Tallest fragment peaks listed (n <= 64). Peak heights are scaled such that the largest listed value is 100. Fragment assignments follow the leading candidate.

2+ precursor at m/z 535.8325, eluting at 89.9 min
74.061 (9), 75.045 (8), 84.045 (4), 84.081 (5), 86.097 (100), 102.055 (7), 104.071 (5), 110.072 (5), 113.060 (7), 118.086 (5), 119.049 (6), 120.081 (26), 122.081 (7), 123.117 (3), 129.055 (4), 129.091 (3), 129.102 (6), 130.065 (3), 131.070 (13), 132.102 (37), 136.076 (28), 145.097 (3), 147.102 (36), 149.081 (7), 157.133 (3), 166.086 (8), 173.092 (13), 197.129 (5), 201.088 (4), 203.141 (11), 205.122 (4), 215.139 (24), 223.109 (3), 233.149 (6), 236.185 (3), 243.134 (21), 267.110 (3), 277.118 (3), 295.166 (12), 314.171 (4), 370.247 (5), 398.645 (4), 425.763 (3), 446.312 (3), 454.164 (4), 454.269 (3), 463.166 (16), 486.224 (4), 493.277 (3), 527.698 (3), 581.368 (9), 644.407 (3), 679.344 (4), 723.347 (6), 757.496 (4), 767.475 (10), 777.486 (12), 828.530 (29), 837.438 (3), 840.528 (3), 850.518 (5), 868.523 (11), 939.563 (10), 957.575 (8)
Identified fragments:
- y1 +L, 132.10
- y2 +A, 203.14
- y6, 644.41
- y7 +L, 757.50
- y8 +A, 828.53
- y9 +E, 957.58
- b2 +LE, 243.13
- b3 +A, 314.17
- b7, 767.48
- b8 +T, 868.52
- b9 +A, 939.56
- y7-H2O^2+, 370.25
- b8-H2O, 850.52
- b8-H2O^2+, 425.76
- a2, 215.14
- a8, 840.53
- internal-TA-CO, 145.10
- internal-TA, 173.09
- internal-EA, 201.09
- immonium T, 74.06
- immonium E-H2O, 84.05
- immonium L/I, 86.10
- immonium E, 102.06
Interpretation: LEALRALTAL
How sure: near certain
PTMs: none | Formula: C48H87N13O14 | Precursor error: +0.8 ppm | Explained intensity: 52% | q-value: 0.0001 | Species: Homo sapiens

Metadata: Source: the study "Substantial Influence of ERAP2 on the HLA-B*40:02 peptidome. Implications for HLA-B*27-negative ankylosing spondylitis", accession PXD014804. The sample derives from Homo sapiens. Sample preparation did not include digestion with a protease. Run on Q Exactive, fragmented with HCD.